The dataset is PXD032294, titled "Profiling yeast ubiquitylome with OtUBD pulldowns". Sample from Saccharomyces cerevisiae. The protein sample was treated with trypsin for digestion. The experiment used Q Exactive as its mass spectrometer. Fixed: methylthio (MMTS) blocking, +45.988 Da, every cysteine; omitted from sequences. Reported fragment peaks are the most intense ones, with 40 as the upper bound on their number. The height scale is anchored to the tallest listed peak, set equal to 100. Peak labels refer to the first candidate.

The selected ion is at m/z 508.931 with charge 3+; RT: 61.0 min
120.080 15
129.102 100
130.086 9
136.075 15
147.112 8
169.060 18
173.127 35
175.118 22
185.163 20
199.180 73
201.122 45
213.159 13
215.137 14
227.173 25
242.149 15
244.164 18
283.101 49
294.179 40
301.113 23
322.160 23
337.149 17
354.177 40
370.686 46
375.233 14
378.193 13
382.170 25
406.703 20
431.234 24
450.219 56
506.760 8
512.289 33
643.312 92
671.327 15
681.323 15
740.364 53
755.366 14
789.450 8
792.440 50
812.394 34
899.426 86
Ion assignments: {"175.118": "y1", "375.233": "y3", "512.289": "y4", "755.366": "y7", "378.193": "y7²⁺", "812.394": "y8", "406.703": "y8²⁺", "899.426": "y9", "450.219": "y9²⁺", "506.760": "y10²⁺", "301.113": "b3", "681.323": "y6-NH3", "169.060": "b2-H2O", "283.101": "b3-H2O", "382.170": "b4-H2O"}
Top hit: EGNVLISGGADHTVR (prob. 0.99)
PTMs: none
Theoretical neutral mass: 1523.7692 Da
Matched intensity: 34%
Cleavages seen: 8 of 14
Protein: SAGA complex/transcription factor TFIID complex subunit TAF5 (TAF5, P38129)
Protein positions: 705-719
Taxon: Saccharomyces cerevisiae
Measured neutral mass: 1523.771 Da
Stretches of unproven order: E1-N3, V4-L5, G9-D11, T13-V14